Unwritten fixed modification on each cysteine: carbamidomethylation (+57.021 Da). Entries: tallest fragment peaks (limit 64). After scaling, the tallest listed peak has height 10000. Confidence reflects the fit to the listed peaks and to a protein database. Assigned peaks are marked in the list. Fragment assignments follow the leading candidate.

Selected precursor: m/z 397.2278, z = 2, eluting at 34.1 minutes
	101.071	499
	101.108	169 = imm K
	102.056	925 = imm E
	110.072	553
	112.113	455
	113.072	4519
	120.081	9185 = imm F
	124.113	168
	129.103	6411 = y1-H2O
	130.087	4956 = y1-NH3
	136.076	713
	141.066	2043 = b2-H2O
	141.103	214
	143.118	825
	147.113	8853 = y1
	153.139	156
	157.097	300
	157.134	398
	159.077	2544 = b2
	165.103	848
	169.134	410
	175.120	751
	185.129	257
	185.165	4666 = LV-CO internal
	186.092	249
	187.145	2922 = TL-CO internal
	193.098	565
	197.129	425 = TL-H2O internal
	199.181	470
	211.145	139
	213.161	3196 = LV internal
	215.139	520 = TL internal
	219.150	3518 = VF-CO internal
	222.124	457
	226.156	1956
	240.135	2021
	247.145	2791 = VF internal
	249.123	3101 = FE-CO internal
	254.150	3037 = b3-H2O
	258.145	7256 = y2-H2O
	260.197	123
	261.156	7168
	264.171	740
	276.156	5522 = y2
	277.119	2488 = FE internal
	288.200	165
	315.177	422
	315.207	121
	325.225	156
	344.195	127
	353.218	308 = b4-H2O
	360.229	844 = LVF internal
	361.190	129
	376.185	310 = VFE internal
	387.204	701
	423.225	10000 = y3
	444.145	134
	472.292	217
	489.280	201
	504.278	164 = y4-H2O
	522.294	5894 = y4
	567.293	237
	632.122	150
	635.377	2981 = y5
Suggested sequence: GTLVFEK
Confidence: 0.99
Mods: none | Calculated mass: 792.4382 Da | Intensity explained: 77% | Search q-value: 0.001 | From protein: DNA-directed RNA polymerase subunit beta' (rpoC, A0AA87NRH8) | Protein positions: 943-949 | Neutral mass: 792.441 Da | Order not shown by the fragments: G1-T2

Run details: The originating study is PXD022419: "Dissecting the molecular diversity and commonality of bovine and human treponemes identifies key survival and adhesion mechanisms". The digestion used trypsin. Instrument: Q Exactive.